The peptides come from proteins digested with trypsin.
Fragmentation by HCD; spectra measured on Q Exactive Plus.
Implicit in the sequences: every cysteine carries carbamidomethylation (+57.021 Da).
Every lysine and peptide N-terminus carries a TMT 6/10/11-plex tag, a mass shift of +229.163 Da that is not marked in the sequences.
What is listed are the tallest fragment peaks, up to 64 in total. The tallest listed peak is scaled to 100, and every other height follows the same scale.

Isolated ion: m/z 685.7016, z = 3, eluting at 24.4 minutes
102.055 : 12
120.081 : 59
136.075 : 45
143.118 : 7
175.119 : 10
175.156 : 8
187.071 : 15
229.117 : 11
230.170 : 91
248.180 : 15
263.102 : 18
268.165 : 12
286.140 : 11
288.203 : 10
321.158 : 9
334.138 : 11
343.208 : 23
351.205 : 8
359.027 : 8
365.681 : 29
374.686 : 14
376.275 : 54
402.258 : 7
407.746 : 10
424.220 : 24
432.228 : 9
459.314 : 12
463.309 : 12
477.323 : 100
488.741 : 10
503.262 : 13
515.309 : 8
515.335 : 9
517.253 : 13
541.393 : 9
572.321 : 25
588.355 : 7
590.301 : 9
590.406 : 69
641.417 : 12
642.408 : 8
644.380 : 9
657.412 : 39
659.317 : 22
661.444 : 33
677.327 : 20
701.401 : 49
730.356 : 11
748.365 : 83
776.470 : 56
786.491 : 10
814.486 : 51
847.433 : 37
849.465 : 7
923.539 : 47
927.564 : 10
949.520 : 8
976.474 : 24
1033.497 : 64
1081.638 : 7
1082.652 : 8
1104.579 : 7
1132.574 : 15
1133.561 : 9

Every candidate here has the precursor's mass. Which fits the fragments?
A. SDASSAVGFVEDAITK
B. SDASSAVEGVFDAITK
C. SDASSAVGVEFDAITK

B: SDASSAVEGVFDAITK.

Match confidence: 99%
What each peak is:
- imm E, 102.055
- imm F, 120.081
- int DA, 187.071
- int VE, 229.117
- cleaved tag, 230.170
- int FD, 263.102
- int VEG, 286.140
- int FDA, 334.138
- y1, 376.275
- b2, 432.228
- y2-H2O, 459.314
- y2, 477.323
- b3, 503.262
- b4, 590.301
- y3, 590.406
- b5-H2O, 659.317
- y4, 661.444
- b5, 677.327
- b6-H2O, 730.356
- b6, 748.365
- y5, 776.470
- b7, 847.433
- y6, 923.539
- b8, 976.474
- b9, 1033.497
- b10, 1132.574